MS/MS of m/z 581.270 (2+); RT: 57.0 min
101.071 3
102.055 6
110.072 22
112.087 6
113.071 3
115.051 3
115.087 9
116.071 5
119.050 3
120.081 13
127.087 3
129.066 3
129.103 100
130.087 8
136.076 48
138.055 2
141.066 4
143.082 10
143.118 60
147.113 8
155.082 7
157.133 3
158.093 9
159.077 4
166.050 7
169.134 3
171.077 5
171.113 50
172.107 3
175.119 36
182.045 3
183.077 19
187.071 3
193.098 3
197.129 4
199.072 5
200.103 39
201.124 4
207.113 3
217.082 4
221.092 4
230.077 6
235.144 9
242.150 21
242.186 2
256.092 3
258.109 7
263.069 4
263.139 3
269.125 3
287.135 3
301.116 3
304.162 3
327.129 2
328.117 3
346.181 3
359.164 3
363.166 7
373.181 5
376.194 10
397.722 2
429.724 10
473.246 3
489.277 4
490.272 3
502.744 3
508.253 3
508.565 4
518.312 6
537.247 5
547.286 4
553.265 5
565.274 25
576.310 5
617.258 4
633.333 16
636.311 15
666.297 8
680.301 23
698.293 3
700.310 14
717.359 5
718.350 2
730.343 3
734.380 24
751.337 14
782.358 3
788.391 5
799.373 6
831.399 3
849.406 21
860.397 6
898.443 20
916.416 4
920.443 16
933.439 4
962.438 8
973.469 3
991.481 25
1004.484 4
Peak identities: 101.071 immonium Q, 112.087 immonium R-NH3, 136.076 immonium Y, 158.093 y1-NH3, 172.107 a2, 175.119 y1, 183.077 b2-NH3, 200.103 b2, 269.125 y4^2, 363.166 b3, 473.246 y4-CH4SO, 537.247 y4, 636.311 y5-CH4SO, 700.310 y5, 782.358 y6-NH3, 799.373 y6, 898.443 y7-CH4SO, 962.438 y7
Top candidate: AQYVYTM[Oxidation]NR (99%)
Modifications: oxidation on M7; Molecular formula: C50H76N14O16S; Calculated monoisotopic mass: 1160.5284 Da; Bonds covered: 5 of 8; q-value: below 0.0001; Species: Bordetella bronchiseptica; Measured neutral mass: 1160.525 Da; Residues the ladder does not order: A1-Q2, T6-N8
Probably mixed in: AVAADTGSIGGSR/2 at m/z 581.30, with 171.113 b2, 242.150 b3, 376.194 y4, 489.277 y5, 576.310 y6, 633.333 y7, 734.380 y8, 849.406 y9, 920.443 y10, 991.481 y11

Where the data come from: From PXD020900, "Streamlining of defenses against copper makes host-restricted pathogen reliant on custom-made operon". Sample species: Bordetella bronchiseptica. The study examines how Bordetella species cope with copper excess. Bacteria grown in Stainer-Scholte medium with or without 2 mM CuSO4 were analysed by shotgun proteomics of soluble and insoluble fractions to find copper-induced proteins. Conditions of this sample: material: cells; medium: Stainer-Scholte medium. Protein digestion was performed with trypsin. Data were collected on Q Exactive.